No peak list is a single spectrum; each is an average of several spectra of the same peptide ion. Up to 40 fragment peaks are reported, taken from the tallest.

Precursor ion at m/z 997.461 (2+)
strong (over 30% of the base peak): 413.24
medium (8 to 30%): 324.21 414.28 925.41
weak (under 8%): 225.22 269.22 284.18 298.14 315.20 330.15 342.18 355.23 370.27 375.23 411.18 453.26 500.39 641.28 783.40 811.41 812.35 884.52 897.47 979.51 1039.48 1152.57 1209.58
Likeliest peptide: NPYGYC[Carbamidomethyl]GIGGIGVC[Carbamidomethyl]LPPEA (0.90)
Molecular formula: C88H132N22O27S2
Share of listed intensity explained: 61%
From protein: Peptide methionine sulfoxide reductase MsrA (msrA, P0A744)
Position in protein: 194-212
Taxon: Escherichia coli
Annotated peaks:
y4	413.24
b8	925.41
b10	1039.48
b11	1152.57
b7	812.35
a8	897.47
b12	1209.58
b3	375.23
y3-H2O	298.14

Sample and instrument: Sample origin: Escherichia coli. Fragmentation mode: HCD. The fragment scans are low resolution (about ±0.5 m/z).